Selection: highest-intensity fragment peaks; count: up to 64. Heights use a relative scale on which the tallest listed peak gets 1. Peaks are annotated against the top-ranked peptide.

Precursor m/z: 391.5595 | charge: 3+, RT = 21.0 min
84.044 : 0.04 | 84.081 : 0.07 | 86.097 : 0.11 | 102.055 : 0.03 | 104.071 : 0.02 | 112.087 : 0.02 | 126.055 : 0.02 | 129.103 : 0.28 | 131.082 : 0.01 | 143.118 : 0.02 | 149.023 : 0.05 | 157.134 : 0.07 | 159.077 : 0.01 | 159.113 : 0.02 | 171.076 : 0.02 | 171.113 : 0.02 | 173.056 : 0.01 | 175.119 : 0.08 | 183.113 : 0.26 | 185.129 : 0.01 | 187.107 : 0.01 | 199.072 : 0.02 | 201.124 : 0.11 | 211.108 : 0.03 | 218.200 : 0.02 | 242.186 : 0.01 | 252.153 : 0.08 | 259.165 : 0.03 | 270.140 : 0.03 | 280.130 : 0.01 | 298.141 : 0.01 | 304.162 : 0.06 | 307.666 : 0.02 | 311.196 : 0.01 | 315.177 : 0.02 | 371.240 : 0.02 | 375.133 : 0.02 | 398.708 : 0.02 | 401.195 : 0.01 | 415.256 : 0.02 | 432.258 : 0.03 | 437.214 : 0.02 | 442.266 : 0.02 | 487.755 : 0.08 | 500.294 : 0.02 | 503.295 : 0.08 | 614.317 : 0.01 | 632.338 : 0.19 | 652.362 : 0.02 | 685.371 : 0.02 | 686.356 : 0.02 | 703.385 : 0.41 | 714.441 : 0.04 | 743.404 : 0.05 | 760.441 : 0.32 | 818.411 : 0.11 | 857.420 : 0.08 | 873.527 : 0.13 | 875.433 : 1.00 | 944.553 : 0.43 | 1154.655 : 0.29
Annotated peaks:
- 175.119: y1+ +R
- 304.162: y2+ +E
- 432.258: y3+ +K
- 503.295: y4+ +A
- 252.153: y4++
- 632.338: y5+ +E
- 760.441: y6+ +K
- 873.527: y7+ +L
- 944.553: y8+ +A
- 307.666: y5-H2O++
- 743.404: y6-NH3+
- 211.108: b2-H2O+
- 652.362: b6-H2O+
- 102.055: a1+
- 201.124: a2+
- 442.266: internal-ALKE
- 84.044: E-H2O immonium
- 84.081: K-NH3 immonium
- 86.097: L/I immonium
- 112.087: R-NH3 immonium
Interpretation: EVALKEAKER [almost certain]
Mods: none
Chemical formula: C50H89N15O17
Theoretical neutral mass: 1171.6561 Da
Mass error: +0.5 ppm
Explained intensity: 38%
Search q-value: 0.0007
Stretches of unproven order: E1-V2

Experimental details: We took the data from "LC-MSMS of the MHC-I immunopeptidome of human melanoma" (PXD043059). This sample is of Homo sapiens origin. Sample conditions: extract: MHC class I immunoprecipitated peptides. Protease treatment was omitted before the peptides were measured. Spectra from orbitrap.